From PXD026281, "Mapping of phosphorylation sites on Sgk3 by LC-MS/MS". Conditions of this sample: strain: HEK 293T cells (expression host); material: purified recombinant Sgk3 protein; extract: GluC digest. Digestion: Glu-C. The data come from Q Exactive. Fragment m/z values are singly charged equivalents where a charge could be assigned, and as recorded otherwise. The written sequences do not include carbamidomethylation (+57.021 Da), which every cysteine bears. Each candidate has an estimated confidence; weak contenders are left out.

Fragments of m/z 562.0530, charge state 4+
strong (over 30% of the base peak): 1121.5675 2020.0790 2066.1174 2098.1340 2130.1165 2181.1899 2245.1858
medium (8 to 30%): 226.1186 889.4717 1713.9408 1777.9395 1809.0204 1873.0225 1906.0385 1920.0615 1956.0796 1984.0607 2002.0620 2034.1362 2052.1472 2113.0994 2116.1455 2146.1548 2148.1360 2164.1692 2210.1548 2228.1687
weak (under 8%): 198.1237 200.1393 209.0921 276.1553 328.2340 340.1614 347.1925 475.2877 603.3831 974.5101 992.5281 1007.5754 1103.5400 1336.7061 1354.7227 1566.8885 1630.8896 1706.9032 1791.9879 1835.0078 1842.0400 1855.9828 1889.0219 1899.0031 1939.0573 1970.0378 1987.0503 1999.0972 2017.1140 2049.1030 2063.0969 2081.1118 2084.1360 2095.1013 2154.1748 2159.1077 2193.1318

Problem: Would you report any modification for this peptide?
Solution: Yes, record oxidation on M12.

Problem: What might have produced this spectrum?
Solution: PQNKAARLQISM(+15.99)CQKKAKE
Probability: 99%

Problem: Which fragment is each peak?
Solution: y(2) +KE (276.16); y(3) +A (347.19); y(4) +K (475.29); y(5) +K (603.38); y(14) (1706.90); y(15) +A (1777.94); y(15)^2 (889.47); y(16) +K (1906.04); y(17) +N (2020.08); y(18) +Q (2148.14); b(2) +PQ (226.12); b(3) +N (340.16); b(9) (1007.58); b(12) +ISM(+15.99) (1354.72); b(16) (1899.00); b(17) +A (1970.04); b(18) +K (2098.13); y(8)-64 (974.51); y(15)-64 (1713.94); y(16)-64 (1842.04); y(16)-17 (1889.02); y(17)-64 (1956.08); y(17)-18 (2002.06); y(18)-64 (2084.14); y(18)-18 (2130.12); b(2)-17 (209.09); b(12)-18 (1336.71); b(16)-64 (1835.01); b(18)-64 (2034.14); b(18)-17 (2081.11); a(2) (198.12); parent (2245.19); int. KKA (328.23)

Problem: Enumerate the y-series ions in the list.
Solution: y2, y3, y4, y5, y14, y15, y16, y17 and y18.

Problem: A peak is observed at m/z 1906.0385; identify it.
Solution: Assignment for m/z 1906.0385: y(16), i.e. the last 16 residues (KAARLQISMCQKKAKE), charge 1+.

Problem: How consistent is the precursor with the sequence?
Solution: By calculation the m/z is 562.0530, which means an error of -0.1 ppm.